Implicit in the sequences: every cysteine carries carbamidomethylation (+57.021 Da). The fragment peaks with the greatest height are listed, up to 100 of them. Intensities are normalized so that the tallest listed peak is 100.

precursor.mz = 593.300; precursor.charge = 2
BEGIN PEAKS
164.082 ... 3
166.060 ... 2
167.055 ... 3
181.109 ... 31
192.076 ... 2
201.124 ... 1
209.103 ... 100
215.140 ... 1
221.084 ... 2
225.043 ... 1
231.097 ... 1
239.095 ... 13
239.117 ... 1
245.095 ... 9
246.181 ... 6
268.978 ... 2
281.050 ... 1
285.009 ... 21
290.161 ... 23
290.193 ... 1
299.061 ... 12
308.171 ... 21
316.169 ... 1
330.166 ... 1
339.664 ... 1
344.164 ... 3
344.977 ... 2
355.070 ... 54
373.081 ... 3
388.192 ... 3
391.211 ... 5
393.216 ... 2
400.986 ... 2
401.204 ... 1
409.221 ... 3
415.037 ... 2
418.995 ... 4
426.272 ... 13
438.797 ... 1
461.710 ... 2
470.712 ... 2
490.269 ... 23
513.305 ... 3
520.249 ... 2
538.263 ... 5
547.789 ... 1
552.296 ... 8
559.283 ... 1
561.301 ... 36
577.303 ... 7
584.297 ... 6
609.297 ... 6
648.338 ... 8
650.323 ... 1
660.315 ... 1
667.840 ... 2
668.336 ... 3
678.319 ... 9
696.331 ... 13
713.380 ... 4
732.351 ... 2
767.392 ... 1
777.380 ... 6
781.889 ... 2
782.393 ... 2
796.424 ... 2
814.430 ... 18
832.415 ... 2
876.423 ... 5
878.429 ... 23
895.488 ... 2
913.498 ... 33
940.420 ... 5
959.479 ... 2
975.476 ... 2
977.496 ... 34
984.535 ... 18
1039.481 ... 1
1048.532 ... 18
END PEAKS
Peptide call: KM[Dioxidation]VVSASEFR
P(correct): 30%
Next best: KM[Dioxidation]VVSAESFR (5%)
Precursor neutral mass: 1184.585 Da
Annotated peaks (top candidate): 339.664 -> y6-H2O++, 490.269 -> b4, 520.249 -> y4-H2O, 538.263 -> y4, 559.283 -> b5-H2O, 577.303 -> b5, 584.297 -> precursor-H2O++, 609.297 -> y5, 648.338 -> b6, 678.319 -> y6-H2O, 696.331 -> y6, 777.380 -> y7-H2O, 1039.481 -> y9-H2O

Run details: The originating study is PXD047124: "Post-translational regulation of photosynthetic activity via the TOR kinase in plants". In terms of species, the sample is from Nicotiana benthamiana. Experimental condition: material: leaf; treatment: AZD-8055 (TOR inhibitor); dose: 10 µM. Proteolysis: trypsin. Mass spectrometer Q Exactive, fragmentation HCD.